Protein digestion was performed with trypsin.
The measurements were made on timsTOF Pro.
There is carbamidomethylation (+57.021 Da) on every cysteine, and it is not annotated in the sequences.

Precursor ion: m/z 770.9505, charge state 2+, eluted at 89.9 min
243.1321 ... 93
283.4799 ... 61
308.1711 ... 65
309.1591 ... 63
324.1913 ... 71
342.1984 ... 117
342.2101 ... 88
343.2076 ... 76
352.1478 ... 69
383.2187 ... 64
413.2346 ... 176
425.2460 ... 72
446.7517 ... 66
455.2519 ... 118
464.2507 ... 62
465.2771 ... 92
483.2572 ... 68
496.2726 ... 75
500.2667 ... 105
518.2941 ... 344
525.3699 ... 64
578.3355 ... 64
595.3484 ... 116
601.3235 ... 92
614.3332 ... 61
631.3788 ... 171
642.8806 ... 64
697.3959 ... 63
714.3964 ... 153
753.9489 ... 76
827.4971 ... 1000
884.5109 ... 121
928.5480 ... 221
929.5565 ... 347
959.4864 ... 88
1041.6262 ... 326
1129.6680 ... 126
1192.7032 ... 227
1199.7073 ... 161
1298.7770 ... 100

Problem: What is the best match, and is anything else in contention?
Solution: ELVASLTPVLLETR, probability 0.99

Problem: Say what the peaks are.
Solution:
ion	m/z
b2	243.13
b3-H2O	324.19
b3	342.20
b4	413.23
b5	500.27
y4	518.29
b6-H2O	595.35
y5	631.38
b7	714.40
y7	827.50
y8	928.55
y9	1041.63
y11	1199.71
y12	1298.78

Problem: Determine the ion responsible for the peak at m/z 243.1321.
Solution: The peak at m/z 243.1321 comes from b2, that is, the first 2 residues (EL), charge 1+.

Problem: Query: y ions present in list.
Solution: y4, y5, y7, y8, y9, y11 and y12.

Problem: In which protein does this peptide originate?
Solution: Transport protein particle subunit trs120 (trs120, O14251), residues 462 to 475.